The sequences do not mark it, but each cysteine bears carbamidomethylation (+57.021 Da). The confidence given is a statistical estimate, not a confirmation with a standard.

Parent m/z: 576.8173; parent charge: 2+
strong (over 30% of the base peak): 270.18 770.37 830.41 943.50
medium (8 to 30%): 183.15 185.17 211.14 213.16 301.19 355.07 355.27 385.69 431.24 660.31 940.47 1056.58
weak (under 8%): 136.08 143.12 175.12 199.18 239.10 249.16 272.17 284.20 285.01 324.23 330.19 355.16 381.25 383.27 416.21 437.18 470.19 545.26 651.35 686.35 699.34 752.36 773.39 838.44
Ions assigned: y3 = 301.19, y4 = 416.21, y5 = 545.26, y7 = 770.37, y7 2+ = 385.69, y9 = 940.47, b2 = 213.16, b3 = 270.18, b4 = 383.27, y7-H2O = 752.36, a2 = 185.17, a4 = 355.27, internal-IP-CO = 183.15, internal-IP = 211.14, internal-LGI = 284.20, internal-PQE = 355.16, internal-LGIP = 381.25, internal-PQED = 470.19
Peptide call: VLGIPQEDGPK
Probability: 0.99
Molecular formula: C51H85N13O17
Calculated mass: 1151.6186 Da
Share of listed intensity explained: 60%
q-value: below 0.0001
From protein: Mycocyclosin synthase (cyp121, P9WPP7)
Species: Mycobacterium tuberculosis
Precursor neutral mass: 1151.620 Da
Order taken from the database: V1-L2, P5-Q6, G9-K11

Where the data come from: The biological material was derived from Mycobacterium tuberculosis H37Rv. Proteins were digested with trypsin. Tandem mass spectra were obtained on Orbitrap Eclipse.